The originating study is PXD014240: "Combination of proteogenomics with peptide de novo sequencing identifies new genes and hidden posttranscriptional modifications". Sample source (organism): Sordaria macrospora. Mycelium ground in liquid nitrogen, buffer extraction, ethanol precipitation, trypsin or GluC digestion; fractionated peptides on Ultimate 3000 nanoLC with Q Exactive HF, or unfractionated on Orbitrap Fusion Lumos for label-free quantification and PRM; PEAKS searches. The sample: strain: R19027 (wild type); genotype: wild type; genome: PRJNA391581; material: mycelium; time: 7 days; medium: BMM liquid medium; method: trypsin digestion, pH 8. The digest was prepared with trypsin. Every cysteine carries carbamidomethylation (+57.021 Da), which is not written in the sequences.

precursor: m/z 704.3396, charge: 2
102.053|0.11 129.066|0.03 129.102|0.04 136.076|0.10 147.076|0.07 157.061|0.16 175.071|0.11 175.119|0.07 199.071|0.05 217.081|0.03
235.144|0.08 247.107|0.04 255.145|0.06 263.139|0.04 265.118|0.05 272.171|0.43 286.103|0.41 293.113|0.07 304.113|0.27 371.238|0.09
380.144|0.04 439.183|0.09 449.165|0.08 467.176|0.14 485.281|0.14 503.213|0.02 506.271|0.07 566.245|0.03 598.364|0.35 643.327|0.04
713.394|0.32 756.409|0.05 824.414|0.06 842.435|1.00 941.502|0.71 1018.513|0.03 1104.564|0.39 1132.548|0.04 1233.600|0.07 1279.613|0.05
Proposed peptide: SSEYVEDLNVPR, probability 0.99
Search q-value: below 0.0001
Ions assigned: 136.076 Imm-Y, 147.076 a(2), 157.061 b(2)-H2O, 175.071 b(2), 175.119 y(1), 199.071 internal SE-H2O, 217.081 internal SE, 235.144 internal YV-CO, 255.145 y(2)-NH3, 263.139 internal YV, 265.118 internal EY-CO, 272.171 y(2), 286.103 b(3)-H2O, 293.113 internal EY, 304.113 b(3), 371.238 y(3), 380.144 internal SEY, 439.183 a(4), 449.165 b(4)-H2O, 467.176 b(4), 485.281 y(4), 566.245 b(5), 598.364 y(5), 713.394 y(6), 842.435 y(7), 941.502 y(8), 1104.564 y(9), 1233.600 y(10)